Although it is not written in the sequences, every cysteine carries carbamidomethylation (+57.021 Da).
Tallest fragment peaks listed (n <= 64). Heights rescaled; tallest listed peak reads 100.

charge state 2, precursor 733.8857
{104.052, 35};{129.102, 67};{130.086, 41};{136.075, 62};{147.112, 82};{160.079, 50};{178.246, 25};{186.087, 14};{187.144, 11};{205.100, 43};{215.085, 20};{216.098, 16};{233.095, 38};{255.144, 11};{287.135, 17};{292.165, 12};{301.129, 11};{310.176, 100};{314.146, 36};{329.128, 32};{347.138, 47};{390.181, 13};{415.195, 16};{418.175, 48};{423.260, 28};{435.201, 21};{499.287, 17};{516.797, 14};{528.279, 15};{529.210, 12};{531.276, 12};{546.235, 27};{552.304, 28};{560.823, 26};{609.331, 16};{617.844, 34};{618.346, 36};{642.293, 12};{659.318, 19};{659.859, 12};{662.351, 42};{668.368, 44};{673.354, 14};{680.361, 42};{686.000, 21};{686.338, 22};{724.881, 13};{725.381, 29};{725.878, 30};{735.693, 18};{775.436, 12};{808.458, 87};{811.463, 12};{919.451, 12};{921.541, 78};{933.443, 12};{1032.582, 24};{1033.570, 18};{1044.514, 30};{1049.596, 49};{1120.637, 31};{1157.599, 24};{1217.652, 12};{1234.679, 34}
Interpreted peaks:
- 147.112: y1
- 310.176: y2
- 423.260: y3
- 552.304: y4
- 680.361: y5
- 808.458: y6
- 921.541: y7
- 1049.596: y8
- 1120.637: y9
- 560.823: y9^2+
- 1234.679: y10
- 617.844: y10^2+
- 668.368: y11^2+
- 233.095: b2
- 347.138: b3
- 418.175: b4
- 546.235: b5
- 659.318: b6
- 1044.514: b9
- 1157.599: b10
- 129.102: y1-H2O
- 130.086: y1-NH3
- 292.165: y2-H2O
- 662.351: y5-H2O
- 1032.582: y8-NH3
- 1217.652: y10-NH3
- 609.331: y10-NH3^2+
- 659.859: y11-NH3^2+
- 215.085: b2-H2O
- 329.128: b3-H2O
- 529.210: b5-NH3
- 642.293: b6-NH3
- 205.100: a2
- 390.181: a4
- 724.881: p-H2O^2+
- 725.381: p-NH3^2+
- 186.087: int NA
- 216.098: int TN
- 287.135: int TNA
- 314.146: int NAQ
- 415.195: int TNAQ
- 499.287: int IKQE
- 104.052: imm. M
- 136.075: imm. Y
- 618.346: y10^2+ 13C
- 725.878: p-NH3^2+ 13C
Best hit: MTNAQIKQELYK (confidence 99%)
PTMs: none
Formula: C64H107N17O20S
Calculated mass: 1465.7599 Da
Precursor error: -2.1 ppm
Explained intensity: 83%
Backbone bonds with an ion: 11 of 11
Precursor neutral mass: 1465.757 Da
Residues the ladder does not order: none

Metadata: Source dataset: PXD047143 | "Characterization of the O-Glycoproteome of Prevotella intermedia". Source species: Prevotella intermedia ATCC 25611 = DSM 20706. Sample details: strain: ATCC 25611. Cleavage enzyme: trypsin. MS/MS acquired on Orbitrap Fusion Lumos.